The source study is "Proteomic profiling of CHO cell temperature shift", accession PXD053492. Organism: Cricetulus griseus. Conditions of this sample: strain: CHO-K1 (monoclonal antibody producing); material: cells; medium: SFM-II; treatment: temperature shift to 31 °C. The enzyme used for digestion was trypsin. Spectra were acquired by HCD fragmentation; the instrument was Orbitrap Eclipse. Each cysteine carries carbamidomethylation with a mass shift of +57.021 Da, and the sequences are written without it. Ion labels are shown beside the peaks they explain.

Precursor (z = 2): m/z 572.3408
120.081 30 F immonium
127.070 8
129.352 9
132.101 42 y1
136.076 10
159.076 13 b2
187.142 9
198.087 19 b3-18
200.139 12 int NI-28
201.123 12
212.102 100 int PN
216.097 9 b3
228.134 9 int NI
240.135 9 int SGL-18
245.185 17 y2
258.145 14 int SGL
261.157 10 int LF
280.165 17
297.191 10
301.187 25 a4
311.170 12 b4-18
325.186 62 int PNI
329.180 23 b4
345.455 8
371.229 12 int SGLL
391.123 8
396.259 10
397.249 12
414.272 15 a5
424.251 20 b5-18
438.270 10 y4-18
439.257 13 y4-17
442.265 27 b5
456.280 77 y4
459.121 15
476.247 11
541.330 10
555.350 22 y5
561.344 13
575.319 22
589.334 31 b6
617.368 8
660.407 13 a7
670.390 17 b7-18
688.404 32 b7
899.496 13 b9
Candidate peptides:
1. ASGLLFVPNIL: 0.99
Modifications: none; Chemical formula: C55H90N12O14; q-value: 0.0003; Measured neutral mass: 1142.667 Da; Peptide ends: one end was not made by the enzyme; Stretches of unproven order: A1-S2, P8-N9